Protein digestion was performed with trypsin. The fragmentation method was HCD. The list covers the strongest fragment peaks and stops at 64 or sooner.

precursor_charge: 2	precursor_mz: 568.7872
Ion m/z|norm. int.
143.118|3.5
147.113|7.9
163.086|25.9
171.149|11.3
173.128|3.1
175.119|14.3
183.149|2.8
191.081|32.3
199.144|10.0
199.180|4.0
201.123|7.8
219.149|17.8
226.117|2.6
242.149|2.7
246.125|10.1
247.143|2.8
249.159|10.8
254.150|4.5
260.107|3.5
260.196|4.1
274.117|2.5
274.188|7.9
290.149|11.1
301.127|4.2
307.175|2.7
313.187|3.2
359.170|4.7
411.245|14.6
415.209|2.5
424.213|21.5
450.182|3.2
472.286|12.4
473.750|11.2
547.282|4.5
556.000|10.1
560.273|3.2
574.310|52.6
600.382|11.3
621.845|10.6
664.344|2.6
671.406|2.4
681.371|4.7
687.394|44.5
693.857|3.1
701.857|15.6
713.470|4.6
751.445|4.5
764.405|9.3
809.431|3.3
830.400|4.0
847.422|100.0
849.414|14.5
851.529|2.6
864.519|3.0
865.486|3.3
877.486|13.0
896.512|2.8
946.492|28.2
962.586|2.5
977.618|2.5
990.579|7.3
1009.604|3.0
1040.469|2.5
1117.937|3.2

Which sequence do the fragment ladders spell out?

With m/z 568.7872 and charge 2+, the precursor has a neutral mass of 1135.560 Da.

y series, C-terminal residue first, counted from water plus a proton (19.018):
y1 175.119: +156.101 = R
y2 274.188: +99.069 = V
y3 411.245: +137.057 = H
y4 574.310: +163.065 = Y
y5 687.394: +113.084 = L/I
y6 847.422: +160.028 = C(+57.02)
y7 946.492: +99.070 = V
What is left from the last y ion to MH+: 190.08 = F with the terminal +43.01

Beginning at a proton (1.007), read the b ions from the N-terminus:
b1 191.081: +190.074 = F with the terminal +43.01
b2 290.149: +99.068 = V
b3 450.182: +160.033 = C(+57.02)

The sequence assigned to this spectrum is [+43.0058]-FVC[+57.0215]IYHVR, and its computed mass is 1135.560 Da. The ladders do not distinguish L from I.

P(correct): 99%
Peak identities:
- y1, 175.119
- y2, 274.188
- y3, 411.245
- y4, 574.310
- y5, 687.394
- y6, 847.422
- y6++, 424.213
- y7, 946.492
- y7++, 473.750
- b1, 191.081
- b2, 290.149
- b3, 450.182
- y6-NH3, 830.400
- a1, 163.086
- prec-NH3++, 560.273
- internal VC[+57.0215], 260.107
- internal YH, 301.127